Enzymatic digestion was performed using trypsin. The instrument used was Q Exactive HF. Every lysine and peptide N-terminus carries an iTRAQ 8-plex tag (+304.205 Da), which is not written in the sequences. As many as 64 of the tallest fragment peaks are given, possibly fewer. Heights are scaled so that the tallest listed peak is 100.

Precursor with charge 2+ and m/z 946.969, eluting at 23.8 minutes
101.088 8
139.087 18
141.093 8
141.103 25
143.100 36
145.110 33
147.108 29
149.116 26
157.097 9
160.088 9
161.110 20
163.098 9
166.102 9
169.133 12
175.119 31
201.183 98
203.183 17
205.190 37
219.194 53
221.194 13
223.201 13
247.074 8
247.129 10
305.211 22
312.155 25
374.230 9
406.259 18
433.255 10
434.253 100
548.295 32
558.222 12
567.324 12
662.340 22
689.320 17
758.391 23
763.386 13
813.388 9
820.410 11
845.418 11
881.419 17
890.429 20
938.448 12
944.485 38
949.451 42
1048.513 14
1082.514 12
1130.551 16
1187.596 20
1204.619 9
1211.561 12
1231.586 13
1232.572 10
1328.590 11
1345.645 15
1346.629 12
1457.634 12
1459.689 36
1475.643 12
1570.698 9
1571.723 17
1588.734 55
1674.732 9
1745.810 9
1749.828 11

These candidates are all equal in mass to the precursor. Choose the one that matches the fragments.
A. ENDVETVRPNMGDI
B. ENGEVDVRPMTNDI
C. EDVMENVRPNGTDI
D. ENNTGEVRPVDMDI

D, ENNTGEVRPVDMDI. Match counts for b and y ions: 6 for A, 6 for B, 4 for C and 18 for D.

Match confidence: near certain
Fragment matches: 247.129 (y2), 305.211 (intact tag), 312.155 (int(PVD)), 406.259 (a1), 434.253 (b1), 548.295 (b2), 558.222 (int(PVDMD)), 662.340 (b3), 689.320 (y6), 758.391 (b11(2+)), 763.386 (b4), 820.410 (b5), 845.418 (y7), 881.419 (b13(2+)), 938.448 (precursor-NH3(2+)), 944.485 (y8), 949.451 (b6), 1048.513 (b7), 1130.551 (y10), 1187.596 (b8-NH3), 1204.619 (b8), 1231.586 (y11), 1345.645 (y12), 1459.689 (y13)